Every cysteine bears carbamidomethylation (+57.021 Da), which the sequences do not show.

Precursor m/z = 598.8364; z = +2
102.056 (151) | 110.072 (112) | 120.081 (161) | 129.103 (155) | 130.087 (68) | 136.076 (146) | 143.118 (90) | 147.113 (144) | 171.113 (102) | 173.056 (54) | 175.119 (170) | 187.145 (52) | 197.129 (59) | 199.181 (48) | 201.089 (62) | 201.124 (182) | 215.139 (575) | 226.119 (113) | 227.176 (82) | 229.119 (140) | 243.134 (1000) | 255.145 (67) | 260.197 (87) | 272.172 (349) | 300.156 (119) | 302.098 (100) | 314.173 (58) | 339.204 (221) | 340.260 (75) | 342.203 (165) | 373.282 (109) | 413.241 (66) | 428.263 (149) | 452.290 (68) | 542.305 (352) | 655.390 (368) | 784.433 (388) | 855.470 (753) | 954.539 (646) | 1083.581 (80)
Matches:
  LEVAELNGVPR | 0.99
Modified residues: none
Error: +1.8 ppm
Matched intensity: 77%
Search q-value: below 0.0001
Source protein: Plakophilin-2 (PKP2, Q99959)
Location: 431-441
Organism: Homo sapiens
Observed mass: 1195.658 Da
Fragment matches: imm E = 102.056; VA-CO internal = 143.118; VA internal = 171.113; y1 = 175.119; VP internal = 197.129; AE internal = 201.089; EV-CO internal = 201.124; a2 = 215.139; EV internal = 229.119; b2 = 243.134; y2-NH3 = 255.145; y2 = 272.172; EVA internal = 300.156; AEL internal = 314.173; b3 = 342.203; b4 = 413.241; y4 = 428.263; y5 = 542.305; y6 = 655.390; y7 = 784.433; y8 = 855.470; y9 = 954.539; y10 = 1083.581

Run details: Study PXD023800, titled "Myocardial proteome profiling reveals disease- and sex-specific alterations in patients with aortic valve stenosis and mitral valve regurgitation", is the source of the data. Organism: Homo sapiens. Sample conditions: run type: pooled QC; method: Q Exactive HF-X, label-free data-dependent acquisition, unfractionated. The digesting enzyme was trypsin. These are HCD spectra.